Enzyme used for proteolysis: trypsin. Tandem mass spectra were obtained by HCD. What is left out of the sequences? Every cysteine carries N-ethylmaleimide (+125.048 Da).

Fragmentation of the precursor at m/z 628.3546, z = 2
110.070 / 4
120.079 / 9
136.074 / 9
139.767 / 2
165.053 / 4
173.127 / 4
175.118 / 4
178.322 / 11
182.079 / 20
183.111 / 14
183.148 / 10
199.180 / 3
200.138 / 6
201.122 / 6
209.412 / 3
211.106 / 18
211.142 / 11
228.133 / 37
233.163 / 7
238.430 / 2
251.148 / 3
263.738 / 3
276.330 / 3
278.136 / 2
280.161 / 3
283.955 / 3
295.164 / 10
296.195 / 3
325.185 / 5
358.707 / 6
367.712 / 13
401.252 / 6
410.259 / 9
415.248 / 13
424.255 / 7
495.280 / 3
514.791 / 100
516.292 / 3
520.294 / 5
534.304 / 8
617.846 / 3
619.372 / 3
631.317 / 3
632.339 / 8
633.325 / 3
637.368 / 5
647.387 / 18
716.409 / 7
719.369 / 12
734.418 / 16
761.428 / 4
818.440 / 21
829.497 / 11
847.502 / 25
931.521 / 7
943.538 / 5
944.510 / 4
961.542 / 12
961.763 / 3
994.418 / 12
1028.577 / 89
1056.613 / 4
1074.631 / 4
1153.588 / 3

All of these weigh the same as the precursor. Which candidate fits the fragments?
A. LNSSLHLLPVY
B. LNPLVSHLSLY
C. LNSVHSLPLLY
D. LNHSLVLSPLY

It's B: LNPLVSHLSLY. Per candidate, the matched b and y ions number 5 for A, 14 for B, 7 for C and 7 for D.

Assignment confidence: high, 99%
What each peak is:
mz,ion
110.070,immonium H
136.074,immonium Y
173.127,internal LS-CO
182.079,y1
183.111,internal LS-H2O
183.148,internal PL-CO
200.138,a2
201.122,internal LS
211.106,b2-NH3
211.142,internal PL
228.133,b2
251.148,internal HL
295.164,y2
325.185,b3
424.255,internal NPLV
495.280,y4
514.791,y9++
534.304,internal PLVSH
632.339,y5
647.387,internal PLVSHL
719.369,y6
761.428,b7
818.440,y7
931.521,y8
943.538,b9-H2O
944.510,b9-NH3
961.542,b9
1028.577,y9
1056.613,b10-H2O
1074.631,b10